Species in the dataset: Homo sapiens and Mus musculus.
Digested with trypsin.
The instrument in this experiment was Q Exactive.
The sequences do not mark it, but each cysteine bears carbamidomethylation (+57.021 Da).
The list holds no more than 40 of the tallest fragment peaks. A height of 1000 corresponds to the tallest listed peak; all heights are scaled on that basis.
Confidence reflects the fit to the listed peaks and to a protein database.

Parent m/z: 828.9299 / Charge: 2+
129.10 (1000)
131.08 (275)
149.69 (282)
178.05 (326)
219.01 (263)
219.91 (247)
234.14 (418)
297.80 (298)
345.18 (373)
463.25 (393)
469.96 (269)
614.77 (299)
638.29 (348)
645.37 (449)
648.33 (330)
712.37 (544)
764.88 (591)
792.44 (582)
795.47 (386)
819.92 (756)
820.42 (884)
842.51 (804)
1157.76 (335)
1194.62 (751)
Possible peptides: {"LREFVFCNKTQSK": "fairly high"}
Modifications: only the fixed ones
Precursor mass error: -0.1 ppm
Share of listed intensity explained: 58%
Backbone bonds with an ion: 5 of 12
Protein match: Large ribosomal subunit protein bL35m (MRPL35, Q9NZE8)
Protein's organism: Homo sapiens
Measured neutral mass: 1655.845 Da
Stretches of unproven order: L1-V5, C7-K9, S12-K13
Interpreted peaks: {"129.10": "y1-18", "234.14": "y2", "345.18": "y3-17", "463.25": "y4", "645.37": "b5", "648.33": "b10^2", "712.37": "b11^2", "792.44": "b6", "819.92": "parent-18^2", "820.42": "parent-17^2", "1194.62": "b9"}